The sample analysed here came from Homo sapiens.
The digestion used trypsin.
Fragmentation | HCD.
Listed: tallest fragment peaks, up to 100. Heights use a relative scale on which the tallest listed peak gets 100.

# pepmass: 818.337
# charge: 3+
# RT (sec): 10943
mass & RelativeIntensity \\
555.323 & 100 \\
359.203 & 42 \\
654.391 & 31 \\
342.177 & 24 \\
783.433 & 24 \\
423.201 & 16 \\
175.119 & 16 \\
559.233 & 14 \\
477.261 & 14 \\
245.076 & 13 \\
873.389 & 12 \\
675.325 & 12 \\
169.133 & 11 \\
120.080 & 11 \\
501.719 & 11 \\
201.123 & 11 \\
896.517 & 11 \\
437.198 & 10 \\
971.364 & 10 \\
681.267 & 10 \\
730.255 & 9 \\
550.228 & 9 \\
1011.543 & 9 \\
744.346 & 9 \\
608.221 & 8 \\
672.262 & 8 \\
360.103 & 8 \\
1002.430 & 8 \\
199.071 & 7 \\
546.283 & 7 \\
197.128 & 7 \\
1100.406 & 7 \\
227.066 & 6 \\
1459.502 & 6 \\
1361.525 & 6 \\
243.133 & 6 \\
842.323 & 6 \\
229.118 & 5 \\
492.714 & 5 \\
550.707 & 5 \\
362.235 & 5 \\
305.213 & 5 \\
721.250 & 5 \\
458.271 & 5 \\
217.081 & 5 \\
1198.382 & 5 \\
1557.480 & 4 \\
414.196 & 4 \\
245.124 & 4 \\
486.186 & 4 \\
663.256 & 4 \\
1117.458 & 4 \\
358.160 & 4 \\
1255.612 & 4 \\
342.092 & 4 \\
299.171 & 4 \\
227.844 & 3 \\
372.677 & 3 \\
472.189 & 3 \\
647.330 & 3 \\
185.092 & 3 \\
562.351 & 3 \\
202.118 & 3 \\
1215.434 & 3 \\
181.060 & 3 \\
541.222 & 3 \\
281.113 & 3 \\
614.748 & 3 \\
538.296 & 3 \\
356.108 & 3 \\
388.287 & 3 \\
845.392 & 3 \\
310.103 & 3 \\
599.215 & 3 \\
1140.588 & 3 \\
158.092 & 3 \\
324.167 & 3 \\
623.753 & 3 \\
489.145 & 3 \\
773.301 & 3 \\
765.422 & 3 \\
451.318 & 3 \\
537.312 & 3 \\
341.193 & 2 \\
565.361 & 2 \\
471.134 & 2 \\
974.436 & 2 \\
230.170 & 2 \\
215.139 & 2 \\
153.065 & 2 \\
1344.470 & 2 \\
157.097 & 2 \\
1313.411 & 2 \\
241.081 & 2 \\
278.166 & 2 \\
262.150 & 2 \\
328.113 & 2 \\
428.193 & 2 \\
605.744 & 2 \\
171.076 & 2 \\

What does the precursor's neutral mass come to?
With 1.00728 as the proton mass, (m/z − 1.00728) × 3 = 2451.989 Da.

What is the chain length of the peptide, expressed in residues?
Peptide length = 18 residues.

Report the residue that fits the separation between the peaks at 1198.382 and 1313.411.
Between the peaks lies a gap of 115.029, matching aspartate (D), for which the residue mass is 115.027.

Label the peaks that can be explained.
175.119 y1+, 262.150 y2+, 359.203 y3+, 458.271 y4+, 555.323 y5+, 278.166 y5++, 654.391 y6+, 783.433 y7+, 896.517 y8+, 1011.543 y9+, 1140.588 y10+, 1255.612 y11+, 362.235 b1+, 477.261 b2+, 773.301 b4+, 1198.382 b7+, 1313.411 b8+, 1557.480 b10+, 158.092 y1-NH3+, 245.124 y2-NH3+, 341.193 y3-H2O+, 342.177 y3-NH3+, 537.312 y5-H2O+, 538.296 y5-NH3+, 765.422 y7-H2O+, 546.283 b3-H3PO4+, 675.325 b4-H3PO4+, 842.323 b5-H3PO4+, 971.364 b6-H3PO4+, 1100.406 b7-H3PO4+, 1215.434 b8-H3PO4+, 1344.470 b9-H3PO4+, 1459.502 b10-H3PO4+, 157.097 int(PS-CO), 169.133 int(VP-CO), 185.092 int(PS), 197.128 int(VP), 201.123 int(DL-CO), 215.139 int(LE-CO), 217.081 int(ED-CO), 227.066 int(ED-H2O), 229.118 int(DL), 243.133 int(LE), 245.076 int(ED), 342.092 int(DED-H2O), 358.160 int(EDL), 360.103 int(DED), 489.145 int(EDED), 305.213 cleaved tag

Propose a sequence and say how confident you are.
(+304.21)-GDS(+79.97)ES(+79.97)EEDEDLEVPVPSR (prob. 0.99)